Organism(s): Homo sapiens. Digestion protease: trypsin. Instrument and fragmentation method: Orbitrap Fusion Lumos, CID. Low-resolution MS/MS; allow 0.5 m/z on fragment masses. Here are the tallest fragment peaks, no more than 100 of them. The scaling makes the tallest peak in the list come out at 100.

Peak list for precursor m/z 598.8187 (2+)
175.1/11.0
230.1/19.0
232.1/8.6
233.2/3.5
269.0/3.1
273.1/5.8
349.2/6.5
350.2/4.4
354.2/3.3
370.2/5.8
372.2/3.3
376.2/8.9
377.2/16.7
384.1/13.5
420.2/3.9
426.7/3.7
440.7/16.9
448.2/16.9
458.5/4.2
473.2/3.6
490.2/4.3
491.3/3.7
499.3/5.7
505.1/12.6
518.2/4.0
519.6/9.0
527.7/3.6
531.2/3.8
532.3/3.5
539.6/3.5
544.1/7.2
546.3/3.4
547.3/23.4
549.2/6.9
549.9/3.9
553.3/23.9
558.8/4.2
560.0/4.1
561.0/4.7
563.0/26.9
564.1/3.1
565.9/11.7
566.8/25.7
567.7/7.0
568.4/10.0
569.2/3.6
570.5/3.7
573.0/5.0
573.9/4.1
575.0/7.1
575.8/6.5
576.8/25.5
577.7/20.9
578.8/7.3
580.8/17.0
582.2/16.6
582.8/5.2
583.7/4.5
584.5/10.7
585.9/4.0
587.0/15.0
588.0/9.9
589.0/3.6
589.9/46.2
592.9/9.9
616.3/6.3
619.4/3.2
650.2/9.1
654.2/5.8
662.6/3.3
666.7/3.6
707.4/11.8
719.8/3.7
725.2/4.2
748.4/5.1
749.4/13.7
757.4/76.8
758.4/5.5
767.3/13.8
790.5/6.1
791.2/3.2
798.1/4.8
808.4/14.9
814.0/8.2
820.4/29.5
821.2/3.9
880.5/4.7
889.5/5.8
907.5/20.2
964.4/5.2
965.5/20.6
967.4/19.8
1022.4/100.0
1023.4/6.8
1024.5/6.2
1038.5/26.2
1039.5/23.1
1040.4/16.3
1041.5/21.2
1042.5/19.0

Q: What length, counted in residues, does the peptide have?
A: It has 8 residues.

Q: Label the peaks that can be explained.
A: {"175.1": "y1", "273.1": "y2-NH3", "349.2": "a1", "372.2": "y3-NH3", "377.2": "b1", "420.2": "a2", "448.2": "b2", "473.2": "y4-NH3", "490.2": "y4", "547.3": "b3", "589.9": "precursor-H2O²⁺", "650.2": "y5", "707.4": "b4", "749.4": "y6", "790.5": "b5-H2O", "808.4": "b5", "820.4": "y7", "821.2": "y7 isotope", "889.5": "b6-H2O", "907.5": "b6", "1022.4": "b7", "1023.4": "b7 isotope"}

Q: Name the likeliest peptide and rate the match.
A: [TMT6plex]-FAVC[Carbamidomethyl]TVDR [99%]

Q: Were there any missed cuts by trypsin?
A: None were missed.

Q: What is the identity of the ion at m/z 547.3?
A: m/z 547.3 is labelled b3, which refers to the first 3 residues (FAV), charge 1+.